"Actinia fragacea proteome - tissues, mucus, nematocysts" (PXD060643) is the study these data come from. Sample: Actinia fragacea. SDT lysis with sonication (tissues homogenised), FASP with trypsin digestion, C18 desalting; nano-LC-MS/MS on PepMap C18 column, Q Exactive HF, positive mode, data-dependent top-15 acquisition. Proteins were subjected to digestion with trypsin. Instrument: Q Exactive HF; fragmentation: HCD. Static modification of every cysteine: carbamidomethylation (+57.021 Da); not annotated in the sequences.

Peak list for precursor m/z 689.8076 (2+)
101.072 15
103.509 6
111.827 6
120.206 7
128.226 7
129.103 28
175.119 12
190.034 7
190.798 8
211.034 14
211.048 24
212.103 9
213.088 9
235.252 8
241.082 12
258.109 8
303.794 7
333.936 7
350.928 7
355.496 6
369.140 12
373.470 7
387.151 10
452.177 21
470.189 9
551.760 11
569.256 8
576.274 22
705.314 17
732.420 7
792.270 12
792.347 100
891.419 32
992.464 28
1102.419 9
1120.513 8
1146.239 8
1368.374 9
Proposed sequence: EEQTVSESENAR
Est. probability: 99%
Modifications: none
Molecular formula: C53H87N17O26
Monoisotopic mass: 1377.6008 Da
Matched intensity: 57%
Cleavages seen: 7 of 11
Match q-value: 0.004
Protein: Lethal(2) giant larvae protein homolog 1-like isoform X1 (LOC116296285, A0A6P8I5D4)
Annotated peaks: 101.072 -> Imm-Q, 175.119 -> y1+, 241.082 -> b2-H2O+, 258.109 -> internal-EQ, 369.140 -> b3-H2O+, 387.151 -> b3+, 470.189 -> b4-H2O+, 551.760 -> y10-H2O++, 569.256 -> b5-H2O+, 576.274 -> y5+, 705.314 -> y6+, 792.347 -> y7+, 891.419 -> y8+, 992.464 -> y9+, 1120.513 -> y10+